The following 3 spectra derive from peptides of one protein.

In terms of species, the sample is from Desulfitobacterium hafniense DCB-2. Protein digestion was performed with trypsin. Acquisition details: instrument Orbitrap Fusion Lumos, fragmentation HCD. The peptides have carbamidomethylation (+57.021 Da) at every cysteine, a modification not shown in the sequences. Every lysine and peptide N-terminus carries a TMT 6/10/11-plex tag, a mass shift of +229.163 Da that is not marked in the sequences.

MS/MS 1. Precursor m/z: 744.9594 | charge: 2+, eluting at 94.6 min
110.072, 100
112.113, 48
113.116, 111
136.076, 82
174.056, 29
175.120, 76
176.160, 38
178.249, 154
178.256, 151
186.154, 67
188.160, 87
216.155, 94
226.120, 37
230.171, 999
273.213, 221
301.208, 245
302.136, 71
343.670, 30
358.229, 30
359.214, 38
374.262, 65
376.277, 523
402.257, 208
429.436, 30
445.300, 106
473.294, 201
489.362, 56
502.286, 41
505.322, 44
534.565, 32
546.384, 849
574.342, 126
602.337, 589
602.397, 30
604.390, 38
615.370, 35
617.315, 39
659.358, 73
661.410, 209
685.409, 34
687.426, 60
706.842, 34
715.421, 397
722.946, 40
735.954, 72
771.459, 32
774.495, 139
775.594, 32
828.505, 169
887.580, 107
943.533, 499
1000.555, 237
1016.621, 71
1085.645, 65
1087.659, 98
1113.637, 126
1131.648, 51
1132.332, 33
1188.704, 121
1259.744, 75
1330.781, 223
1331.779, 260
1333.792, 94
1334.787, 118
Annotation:
230.171: intact tag
273.213: a(1)
301.208: b(1)
302.136: internal-TAQ[+0.9840]
374.262: a(2)
376.277: y(1)
402.257: b(2)
445.300: a(3)
473.294: b(3)
489.362: y(2)
546.384: y(3)
574.342: a(4)
602.337: b(4)
661.410: y(4)
687.426: a(5)
715.421: b(5)
735.954: precursor-H2O(2+)
774.495: y(5)
828.505: b(6)
887.580: y(6)
943.533: b(7)
1000.555: b(8)
1016.621: y(7)
1085.645: a(9)
1087.659: y(8)
1113.637: b(9)
1188.704: y(9)
Candidate: ATAQ[+0.9840]LLDGIK - very high

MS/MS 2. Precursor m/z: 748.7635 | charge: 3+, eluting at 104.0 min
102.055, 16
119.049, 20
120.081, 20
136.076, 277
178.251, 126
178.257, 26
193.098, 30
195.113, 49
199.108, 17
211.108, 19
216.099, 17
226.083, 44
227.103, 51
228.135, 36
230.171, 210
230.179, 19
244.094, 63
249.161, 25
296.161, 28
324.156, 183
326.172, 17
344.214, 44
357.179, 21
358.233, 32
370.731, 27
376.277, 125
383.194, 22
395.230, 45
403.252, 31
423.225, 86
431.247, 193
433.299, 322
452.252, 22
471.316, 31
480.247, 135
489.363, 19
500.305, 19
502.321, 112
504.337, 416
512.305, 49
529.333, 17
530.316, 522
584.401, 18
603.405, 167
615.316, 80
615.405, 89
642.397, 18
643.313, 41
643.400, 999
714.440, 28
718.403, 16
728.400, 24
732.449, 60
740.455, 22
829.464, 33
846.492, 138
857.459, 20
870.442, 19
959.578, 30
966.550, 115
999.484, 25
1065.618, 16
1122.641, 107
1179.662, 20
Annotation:
102.055: Imm-E
136.076: Imm-Y
195.113: internal-PP
199.108: internal-PE-CO
216.099: internal-NE-CO
226.083: internal-NE-H2O
227.103: internal-PE
228.135: internal-IN
230.171: intact tag
244.094: internal-NE
324.156: internal-PPE
326.172: internal-PEV
344.214: b(1)
357.179: internal-INE
376.277: y(1)
383.194: internal-PEVG
403.252: a(2)
423.225: internal-PPEV
431.247: b(2)
433.299: y(2)
480.247: internal-PPEVG
502.321: a(3)
504.337: y(3)
512.305: b(3)-H2O
530.316: b(3)
603.405: y(4)
615.405: a(4)
643.313: internal-PPEVGY
643.400: b(4)
714.440: y(5)-H2O
732.449: y(5)
740.455: b(5)
829.464: y(6)-NH3
846.492: y(6)
959.578: y(7)
966.550: b(7)
1065.618: b(8)
1122.641: b(9)
1179.662: y(9)
Candidate: NSVIPPEVGYINEVAGK - very high

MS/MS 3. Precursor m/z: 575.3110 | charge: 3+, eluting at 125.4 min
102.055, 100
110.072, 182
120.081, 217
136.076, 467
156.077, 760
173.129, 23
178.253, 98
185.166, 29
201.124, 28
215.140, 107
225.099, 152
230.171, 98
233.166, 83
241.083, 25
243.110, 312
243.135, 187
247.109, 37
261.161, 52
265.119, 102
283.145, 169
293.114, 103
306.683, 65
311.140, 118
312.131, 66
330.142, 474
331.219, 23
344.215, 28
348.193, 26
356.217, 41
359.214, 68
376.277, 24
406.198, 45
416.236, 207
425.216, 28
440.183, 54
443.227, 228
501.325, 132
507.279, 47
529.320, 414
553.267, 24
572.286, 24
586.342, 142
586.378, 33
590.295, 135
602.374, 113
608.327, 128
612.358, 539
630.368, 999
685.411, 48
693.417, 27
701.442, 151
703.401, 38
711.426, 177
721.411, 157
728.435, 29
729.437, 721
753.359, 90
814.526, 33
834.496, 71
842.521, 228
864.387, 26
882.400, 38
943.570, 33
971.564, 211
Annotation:
102.055: Imm-E
110.072: Imm-H
120.081: Imm-F
136.076: Imm-Y
156.077: y(1)
173.129: internal-TV-CO
201.124: internal-TV
215.140: internal-LT
225.099: y(2)-H2O
230.171: intact tag
233.166: internal-FI-CO
243.110: y(2)
243.135: internal-LE
261.161: internal-FI
265.119: internal-EY-CO
283.145: internal-YF-CO
293.114: internal-EY
311.140: internal-YF
312.131: y(3)-H2O
330.142: y(3)
331.219: a(1)
348.193: internal-FIS
359.214: b(1)
406.198: internal-LEY
416.236: b(2)
425.216: y(4)-H2O
440.183: internal-EYF
443.227: y(4)
501.325: a(3)
529.320: b(3)
553.267: internal-LEYF
572.286: y(5)-H2O
590.295: y(5)
602.374: a(4)
612.358: b(4)-H2O
630.368: b(4)
701.442: a(5)
711.426: b(5)-H2O
729.437: b(5)
753.359: y(6)
814.526: a(6)
842.521: b(6)
864.387: y(7)-H2O
882.400: y(7)
943.570: a(7)
971.564: b(7)
Candidate: EGLTVLEYFISSH - very high

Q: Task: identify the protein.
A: DNA-directed RNA polymerase subunit beta' (rpoC, Q250N9).

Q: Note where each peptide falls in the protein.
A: NSVIPPEVGYINEVAGK (563-579), ATAQLLDGIK (597-606), EGLTVLEYFISSH (731-743).

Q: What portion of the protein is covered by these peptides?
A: The covered part amounts to 40 of 1161 residues (3%).